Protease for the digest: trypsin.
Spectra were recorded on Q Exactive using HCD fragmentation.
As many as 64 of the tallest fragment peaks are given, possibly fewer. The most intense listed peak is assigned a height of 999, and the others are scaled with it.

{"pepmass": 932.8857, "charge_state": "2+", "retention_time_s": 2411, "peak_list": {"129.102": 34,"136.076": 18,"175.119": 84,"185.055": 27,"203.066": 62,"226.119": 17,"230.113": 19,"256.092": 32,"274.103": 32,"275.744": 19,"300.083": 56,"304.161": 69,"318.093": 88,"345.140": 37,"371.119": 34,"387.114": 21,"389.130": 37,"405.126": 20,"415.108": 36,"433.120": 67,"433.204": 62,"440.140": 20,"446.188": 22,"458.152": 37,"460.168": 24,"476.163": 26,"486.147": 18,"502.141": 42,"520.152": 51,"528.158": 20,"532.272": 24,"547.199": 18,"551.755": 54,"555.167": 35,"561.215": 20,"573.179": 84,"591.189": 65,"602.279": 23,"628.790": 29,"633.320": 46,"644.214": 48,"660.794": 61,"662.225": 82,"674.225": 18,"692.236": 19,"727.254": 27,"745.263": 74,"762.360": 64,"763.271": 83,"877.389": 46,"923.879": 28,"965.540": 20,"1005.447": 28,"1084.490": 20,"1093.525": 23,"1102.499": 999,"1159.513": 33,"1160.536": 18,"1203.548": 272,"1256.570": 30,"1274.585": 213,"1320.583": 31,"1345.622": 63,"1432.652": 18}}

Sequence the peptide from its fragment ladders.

The precursor ion at m/z 932.8857 carries charge 2+, so its neutral mass is 1863.757 Da.

The y series goes from the C-terminus, and its starting value is water plus a proton (19.018):
y1 175.119: +156.101 = R
y2 304.161: +129.042 = E
y3 433.204: +129.043 = E
y4 532.272: +99.068 = V
y5 633.320: +101.048 = T
y6 762.360: +129.040 = E
y7 877.389: +115.029 = D
y8 1005.447: +128.058 = Q
y9 1102.499: +97.052 = P
y10 1203.548: +101.049 = T
y11 1274.585: +71.037 = A
y12 1345.622: +71.037 = A
y13 1432.652: +87.030 = S
From the final y ion to the full peptide (MH+): 432.11 = a stretch that the mass alone does not identify

b series read N-terminus first; origin at a proton (1.007):
b2 203.066: +202.059 = a gap that fits A + M, or C + V, or D + S (order open)
b3 318.093: +115.027 = D
b4 433.120: +115.027 = D
b5 520.152: +87.032 = S
b6 591.189: +71.037 = A
b7 662.225: +71.036 = A
b8 763.271: +101.046 = T

Partial sequence: [202.059 Da]DDSAATPQDETVEER.

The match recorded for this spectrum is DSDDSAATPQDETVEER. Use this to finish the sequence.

DS accounts for the 202.059 gap (calc. 202.059).
Calculated mass 1863.761 Da; observed 1863.757 Da.

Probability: 0.99
Labelled peaks: 175.119 = y1, 185.055 = b2-H2O, 203.066 = b2, 226.119 = int. PQ, 230.113 = int. SAA, 256.092 = int. DSA-H2O, 274.103 = int. DSA, 300.083 = b3-H2O, 304.161 = y2, 318.093 = b3, 345.140 = int. DSAA, 389.130 = int. DDSA, 405.126 = a4, 415.108 = b4-H2O, 433.120 = b4, 433.204 = y3, 502.141 = b5-H2O, 520.152 = b5, 532.272 = y4, 551.755 = y9²⁺, 573.179 = b6-H2O, 591.189 = b6, 602.279 = y10²⁺, 628.790 = y11-H2O²⁺, 633.320 = y5, 644.214 = b7-H2O, 662.225 = b7, 745.263 = b8-H2O, 762.360 = y6, 763.271 = b8, 877.389 = y7, 923.879 = prec-H2O²⁺, 1005.447 = y8, 1084.490 = y9-H2O, 1102.499 = y9, 1203.548 = y10, 1256.570 = y11-H2O, 1274.585 = y11, 1345.622 = y12, 1432.652 = y13